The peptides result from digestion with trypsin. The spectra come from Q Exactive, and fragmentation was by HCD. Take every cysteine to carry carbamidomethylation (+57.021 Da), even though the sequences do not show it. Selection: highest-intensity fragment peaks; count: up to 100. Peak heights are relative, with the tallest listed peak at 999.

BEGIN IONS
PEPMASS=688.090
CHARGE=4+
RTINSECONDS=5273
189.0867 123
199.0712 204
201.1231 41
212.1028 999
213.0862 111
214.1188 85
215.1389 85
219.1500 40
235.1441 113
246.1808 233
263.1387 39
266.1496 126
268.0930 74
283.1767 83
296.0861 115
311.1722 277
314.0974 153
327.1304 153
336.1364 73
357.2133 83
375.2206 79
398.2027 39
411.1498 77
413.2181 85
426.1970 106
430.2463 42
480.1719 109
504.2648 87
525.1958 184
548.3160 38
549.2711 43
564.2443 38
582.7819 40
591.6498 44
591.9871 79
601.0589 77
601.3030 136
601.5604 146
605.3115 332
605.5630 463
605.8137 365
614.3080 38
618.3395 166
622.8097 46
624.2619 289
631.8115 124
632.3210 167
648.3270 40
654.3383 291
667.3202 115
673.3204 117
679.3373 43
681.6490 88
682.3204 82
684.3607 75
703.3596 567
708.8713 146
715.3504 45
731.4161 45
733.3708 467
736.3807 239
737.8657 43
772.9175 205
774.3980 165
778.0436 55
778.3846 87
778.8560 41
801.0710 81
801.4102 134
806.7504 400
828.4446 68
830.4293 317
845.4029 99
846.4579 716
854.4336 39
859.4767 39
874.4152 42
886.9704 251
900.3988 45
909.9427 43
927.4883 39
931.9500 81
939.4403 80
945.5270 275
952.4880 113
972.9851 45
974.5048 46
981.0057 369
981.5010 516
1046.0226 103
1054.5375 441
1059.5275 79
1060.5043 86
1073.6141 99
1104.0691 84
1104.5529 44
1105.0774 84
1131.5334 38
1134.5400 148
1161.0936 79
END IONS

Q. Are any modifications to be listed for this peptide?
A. No, none to report.

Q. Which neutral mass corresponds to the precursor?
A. Neutral mass: 2748.331 Da; formula: (m/z − 1.00728) × 4.

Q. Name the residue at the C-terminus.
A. Residue: lysine (K).

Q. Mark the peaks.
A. y2 +VK at 246.1808, y3 +E at 375.2206, y4 +E at 504.2648, y5 +Q at 632.3210, y6 +T at 733.3708, y7 +L at 846.4579, y8 +V at 945.5270, y9 +K at 1073.6141, y12^2 +NND at 708.8713, y13^2 +K at 772.9175, y14^2 +D at 830.4293, y15^2 +I at 886.9704, y15^3 at 591.6498, y16^2 +M at 952.4880, y17^2 +G at 981.0057, y17^3 at 654.3383, y18^2 +F at 1054.5375, y18^3 at 703.3596, y19^2 +V at 1104.0691, y19^3 at 736.3807, y20^2 +N at 1161.0936, y20^3 at 774.3980, y21^3 +P at 806.7504, y21^4 at 605.3115, y3-H2O at 357.2133, y5-H2O at 614.3080, y7-H2O at 828.4446, y18-NH3^2 at 1046.0226, b2-H2O at 199.0712, b3-H2O at 314.0974, b4-H2O at 411.1498, b5-H2O at 525.1958, b6-H2O at 624.2619, a2 at 189.0867, internal PN at 212.1028, internal DP at 213.0862, internal NV at 214.1188, internal LT at 215.1389, internal PNV at 311.1722, internal DPN at 327.1304, internal FGM at 336.1364, internal DPNV at 426.1970, y15^3 iso1 at 591.9871, y21^4 iso1 at 605.5630, y21^4 iso2 at 605.8137, y17^2 iso1 at 981.5010

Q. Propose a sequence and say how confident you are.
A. ESDPNVFGMIDKNNDKVLTQEEVK
P(correct): 99%